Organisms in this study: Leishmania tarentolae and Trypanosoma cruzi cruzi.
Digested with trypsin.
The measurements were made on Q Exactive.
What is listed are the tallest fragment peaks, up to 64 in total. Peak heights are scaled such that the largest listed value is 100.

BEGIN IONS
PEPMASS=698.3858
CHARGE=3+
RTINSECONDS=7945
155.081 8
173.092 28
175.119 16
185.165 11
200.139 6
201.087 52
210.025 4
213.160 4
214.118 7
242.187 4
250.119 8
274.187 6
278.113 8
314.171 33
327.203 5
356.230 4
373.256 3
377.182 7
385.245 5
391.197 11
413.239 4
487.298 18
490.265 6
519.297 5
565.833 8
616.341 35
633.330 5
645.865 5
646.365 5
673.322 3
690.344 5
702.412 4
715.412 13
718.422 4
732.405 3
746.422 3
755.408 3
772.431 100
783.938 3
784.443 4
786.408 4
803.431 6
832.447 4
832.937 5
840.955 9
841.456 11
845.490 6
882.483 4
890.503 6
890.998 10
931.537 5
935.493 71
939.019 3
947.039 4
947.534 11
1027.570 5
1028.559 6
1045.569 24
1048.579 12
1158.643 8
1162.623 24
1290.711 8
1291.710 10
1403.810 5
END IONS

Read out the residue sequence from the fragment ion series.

Precursor neutral mass is 2092.136 Da (m/z 698.3858, charge state 3+).

With water plus a proton (19.018) as the starting point, the y ladder from the C-terminus reads:
y1 175.119: +156.101 = R
y2 274.187: +99.068 = V
y3 373.256: +99.069 = V
y4 487.298: +114.042 = N
y5 616.341: +129.043 = E
y6 715.412: +99.071 = V
y7 772.431: +57.019 = G
y8 935.493: +163.062 = Y
y9 1048.579: +113.086 = L/I
y10 1162.623: +114.044 = N
y11 1290.711: +128.088 = K
y12 1403.810: +113.099 = L/I
Subtracting the last y ion from MH+: 689.33 = residues not identified by this step

b ions in order from the N-terminus, measured from a proton (1.007):
b2 201.087: +200.080 = a gap that may be A + E (this step gives no order)
b3 314.171: +113.084 = L/I
b4 413.239: +99.068 = V
b6 690.344: +277.105 = a gap that may be N + Y (this step gives no order)
b7 803.431: +113.087 = L/I
b8 931.537: +128.106 = K
b9 1045.569: +114.032 = N
b10 1158.643: +113.074 = L/I

Putting the steps together: <200.080>LV<277.105>LKNLYGVENVVR. This is not a full sequence. L is written for L/I.

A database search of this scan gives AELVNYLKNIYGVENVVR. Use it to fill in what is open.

The gap of 200.080 is AE, calculated 200.080.
The gap of 277.105 is NY, calculated 277.106.
Peptide mass: 2092.132 Da (calculated).

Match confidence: firm, 99%
Peak annotations: 175.12 (y1+); 274.19 (y2+); 373.26 (y3+); 487.30 (y4+); 616.34 (y5+); 715.41 (y6+); 772.43 (y7+); 935.49 (y8+); 1048.58 (y9+); 1162.62 (y10+); 1290.71 (y11+); 645.87 (y11++); 1403.81 (y12+); 702.41 (y12++); 783.94 (y13++); 840.96 (y14++); 947.04 (y16++); 201.09 (b2+); 314.17 (b3+); 413.24 (b4+); 690.34 (b6+); 803.43 (b7+); 931.54 (b8+); 1045.57 (b9+); 1158.64 (b10+); 356.23 (y3-NH3+); 755.41 (y7-NH3+); 832.45 (y14-NH3++); 673.32 (b6-NH3+); 786.41 (b7-NH3+); 1027.57 (b9-H2O+); 173.09 (a2+); 385.25 (a4+); 185.17 (internal LV-CO); 213.16 (internal LV); 214.12 (internal VN); 242.19 (internal LK); 250.12 (internal NY-CO); 278.11 (internal NY); 327.20 (internal LVN); 377.18 (internal VNY); 391.20 (internal NYL); 490.27 (internal LVNY); 646.37 (y11++ isotope); 784.44 (y13++ isotope); 841.46 (y14++ isotope); 1291.71 (y11+ isotope)